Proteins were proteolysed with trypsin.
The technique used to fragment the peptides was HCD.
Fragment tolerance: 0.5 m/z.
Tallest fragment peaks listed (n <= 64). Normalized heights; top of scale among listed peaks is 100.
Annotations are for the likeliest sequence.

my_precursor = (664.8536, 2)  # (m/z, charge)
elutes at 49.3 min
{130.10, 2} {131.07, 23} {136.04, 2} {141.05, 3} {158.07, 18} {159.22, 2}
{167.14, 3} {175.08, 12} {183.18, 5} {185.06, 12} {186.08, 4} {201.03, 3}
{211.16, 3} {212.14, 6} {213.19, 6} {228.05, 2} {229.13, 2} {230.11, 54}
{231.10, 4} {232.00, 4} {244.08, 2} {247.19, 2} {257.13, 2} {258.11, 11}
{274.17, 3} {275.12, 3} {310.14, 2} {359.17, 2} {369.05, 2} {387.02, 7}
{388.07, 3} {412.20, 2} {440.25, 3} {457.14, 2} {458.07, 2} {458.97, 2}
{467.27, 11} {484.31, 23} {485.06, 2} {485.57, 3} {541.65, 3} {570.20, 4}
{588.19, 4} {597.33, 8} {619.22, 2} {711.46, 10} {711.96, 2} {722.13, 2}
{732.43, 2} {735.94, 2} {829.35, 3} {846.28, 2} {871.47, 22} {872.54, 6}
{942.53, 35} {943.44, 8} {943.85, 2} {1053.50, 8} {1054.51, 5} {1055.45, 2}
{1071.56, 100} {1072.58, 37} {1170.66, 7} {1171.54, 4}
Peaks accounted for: 175.08 [y1], 274.17 [y2], 484.31 [y4], 597.33 [y5], 711.46 [y6], 871.47 [y7], 942.53 [y8], 1071.56 [y9], 1170.66 [y10], 258.11 [b2], 458.07 [b4], 158.07 [y1-NH3], 257.13 [y2-NH3], 467.27 [y4-NH3], 1053.50 [y9-H2O], 440.25 [b4-H2O], 131.07 [a1], 230.11 [a2], 359.17 [a3], 872.54 [y7 M+1], 943.44 [y8 M+1], 1072.58 [y9 M+1], 1171.54 [y10 M+1]
Shortlist: {"[Carbamidomethyl]-TVEAC[Carbamidomethyl]NLPIVR": "75%", "other": "25%"}
Neutral mass: 1327.693 Da